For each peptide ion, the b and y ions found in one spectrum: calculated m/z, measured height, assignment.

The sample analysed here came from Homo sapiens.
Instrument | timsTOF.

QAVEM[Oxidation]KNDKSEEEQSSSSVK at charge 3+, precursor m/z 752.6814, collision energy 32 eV
333.213, 306 [y3]
420.245, 257 [y4]
428.214, 493 [b4]
507.277, 229 [y5]
530.758, 1000 [b9++]
574.274, 833 [b10++]
575.249, 493 [b5]
594.309, 215 [y6]
703.317, 868 [b12++]
851.411, 361 [y8]
979.436, 424 [y17++]
1028.971, 632 [y18++]
1055.466, 694 [b19++]
1060.509, 785 [b9]

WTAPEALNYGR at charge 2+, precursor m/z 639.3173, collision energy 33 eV
232.140, 198 [y2]
288.134, 771 [b2]
359.171, 380 [b3]
395.204, 357 [y3]
456.224, 116 [b4]
509.247, 271 [y4]
622.331, 120 [y5]
693.368, 616 [y6]
769.388, 283 [b7]
822.410, 430 [y7]
883.431, 182 [b8]
919.463, 1000 [y8]
990.500, 659 [y9]
1091.548, 326 [y10]

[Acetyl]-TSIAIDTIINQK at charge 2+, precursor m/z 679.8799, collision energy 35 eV
231.098, 302 [b2]
344.182, 254 [b3]
389.214, 1000 [y3]
415.219, 305 [b4]
502.298, 337 [y4]
528.303, 180 [b5]
615.382, 148 [y5]
643.330, 213 [b6]
716.430, 204 [y6]
744.377, 290 [b7]
831.457, 796 [y7]
857.461, 142 [b8]
944.541, 441 [y8]
1015.578, 352 [y9]
1128.662, 308 [y10]
1215.694, 163 [y11]

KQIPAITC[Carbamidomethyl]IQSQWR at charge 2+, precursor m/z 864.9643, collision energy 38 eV
370.245, 537 [b3]
489.257, 824 [y3]
651.419, 610 [b6]
752.466, 478 [b7]
1078.510, 1000 [y8]
1262.631, 243 [y10]
1359.684, 257 [y11]
1368.730, 404 [b12]
1472.768, 478 [y12]

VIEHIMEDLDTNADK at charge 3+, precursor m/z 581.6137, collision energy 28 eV
213.160, 12 [b2]
240.134, 11 [b4++]
262.140, 47 [y2]
274.637, 26 [y5++]
296.676, 7 [b5++]
332.151, 26 [y6++]
333.177, 73 [y3]
342.202, 15 [b3]
362.197, 18 [b6++]
388.693, 37 [y7++]
426.718, 42 [b7++]
446.206, 30 [y8++]
447.220, 139 [y4]
479.261, 226 [b4]
484.231, 174 [b8++]
510.728, 14 [y9++]
540.773, 9 [b9++]
548.267, 463 [y5]
576.248, 27 [y10++]
592.345, 211 [b5]
598.287, 56 [b10++]
632.790, 12 [y11++]
648.811, 13 [b11++]
663.294, 1000 [y6]
701.319, 112 [y12++]
705.832, 13 [b12++]
723.386, 173 [b6]
741.351, 21 [b13++]
765.841, 232 [y13++]
776.378, 218 [y7]
798.864, 9 [b14++]
822.383, 229 [y14++]
852.428, 92 [b7]
891.405, 224 [y8]
967.455, 514 [b8]
1020.448, 135 [y9]
1080.539, 45 [b9]
1151.489, 60 [y10]
1195.566, 43 [b10]
1264.573, 17 [y11]
1296.614, 13 [b11]
1401.631, 4 [y12]

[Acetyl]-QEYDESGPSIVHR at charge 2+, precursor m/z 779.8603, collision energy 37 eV
300.119, 534 [b2]
312.178, 344 [y2]
411.246, 487 [y3]
463.182, 233 [b3]
524.330, 529 [y4]
578.209, 1000 [b4]
611.362, 407 [y5]
707.252, 439 [b5]
708.415, 529 [y6]
765.437, 381 [y7]
794.284, 307 [b6]
851.305, 603 [b7]
852.469, 270 [y8]
981.511, 286 [y9]
1096.538, 206 [y10]
1148.474, 281 [b10]
1259.601, 169 [y11]
1384.602, 190 [b12]
1388.644, 175 [y12]

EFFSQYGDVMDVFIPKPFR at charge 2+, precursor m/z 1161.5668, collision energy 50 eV
419.240, 1000 [y3]
639.277, 479 [b5]
644.388, 529 [y5]
802.341, 958 [b6]
904.540, 397 [y7]
974.389, 298 [b8]
1118.636, 289 [y9]
1319.525, 223 [b11]

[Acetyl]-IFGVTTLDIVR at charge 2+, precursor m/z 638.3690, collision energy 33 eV
274.187, 249 [y2]
303.170, 394 [b2]
360.192, 837 [b3]
387.271, 238 [y3]
459.260, 354 [b4]
502.298, 213 [y4]
560.308, 245 [b5]
615.382, 101 [y5]
661.356, 181 [b6]
716.430, 394 [y6]
774.440, 152 [b7]
817.478, 852 [y7]
916.546, 368 [y8]
973.568, 1000 [y9]
1120.636, 296 [y10]

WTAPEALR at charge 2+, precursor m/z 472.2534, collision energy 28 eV
288.134, 144 [b2]
359.171, 90 [b3]
359.240, 136 [y3]
488.283, 172 [y4]
585.336, 451 [y5]
656.373, 464 [y6]
757.420, 1000 [y7]
769.388, 60 [b7]

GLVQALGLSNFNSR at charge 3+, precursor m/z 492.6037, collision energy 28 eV
469.277, 563 [b5]
637.305, 382 [y5]
639.382, 354 [b7]
724.337, 1000 [y6]
894.443, 482 [y8]
1007.527, 509 [y9]

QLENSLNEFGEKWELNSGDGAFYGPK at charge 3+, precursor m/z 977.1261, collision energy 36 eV
242.150, 151 [b2]
301.187, 577 [y3]
371.193, 248 [b3]
464.250, 167 [y4]
485.235, 89 [b4]
556.754, 199 [y11++]
572.267, 315 [b5]
611.319, 183 [y5]
613.296, 240 [y12++]
677.817, 197 [y13++]
682.356, 154 [y6]
739.377, 375 [y7]
770.857, 375 [y14++]
788.376, 315 [b13++]
799.394, 202 [b7]
834.904, 156 [y15++]
852.897, 248 [b14++]
854.404, 197 [y8]
899.426, 318 [y16++]
909.439, 264 [b15++]
911.426, 264 [y9]
927.936, 237 [y17++]
928.437, 1000 [b8]
966.460, 245 [b16++]
998.458, 340 [y10]
1001.471, 202 [y18++]
1009.976, 296 [b17++]
1038.487, 164 [b18++]
1065.992, 264 [y19++]
1075.505, 102 [b9]
1096.000, 226 [b19++]
1112.501, 216 [y11]
1123.013, 291 [y20++]
1124.511, 261 [b20++]
1179.556, 197 [y21++]
1223.072, 218 [y22++]
1225.585, 105 [y12]
1233.564, 253 [b22++]
1261.570, 70 [b11]
1280.093, 240 [y23++]
1315.096, 350 [b23++]
1344.614, 329 [y24++]
1540.707, 89 [y14]

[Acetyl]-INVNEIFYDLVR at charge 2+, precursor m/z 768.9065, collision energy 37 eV
270.145, 865 [b2]
369.213, 711 [b3]
387.271, 635 [y3]
483.256, 808 [b4]
502.298, 490 [y4]
612.299, 875 [b5]
665.362, 519 [y5]
725.383, 798 [b6]
812.430, 1000 [y6]
925.514, 711 [y7]
1054.557, 298 [y8]
1168.600, 798 [y9]
1267.668, 664 [y10]

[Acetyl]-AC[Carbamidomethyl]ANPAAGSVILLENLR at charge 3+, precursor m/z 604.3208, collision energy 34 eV
274.086, 807 [b2]
402.246, 779 [y3]
459.166, 564 [b4]
531.289, 579 [y4]
556.218, 729 [b5]
627.255, 529 [b6]
644.373, 1000 [y5]
698.293, 807 [b7]
757.457, 329 [y6]
842.346, 507 [b9]
870.541, 593 [y7]
969.609, 428 [y8]
1056.641, 322 [y9]
1113.663, 322 [y10]

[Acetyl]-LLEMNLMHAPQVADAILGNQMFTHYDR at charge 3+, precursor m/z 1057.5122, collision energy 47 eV
634.777, 1000 [y10++]
660.826, 322 [b11++]
691.316, 765 [y5]
691.320, 957 [y11++]
756.396, 287 [b6]
803.392, 904 [b14++]
838.910, 948 [b15++]
887.437, 583 [b7]
969.425, 365 [y7]
1095.533, 365 [b9]
1142.550, 939 [y20++]
1211.526, 609 [y9]
1381.632, 600 [y11]
1494.716, 339 [y12]
1680.780, 504 [y14]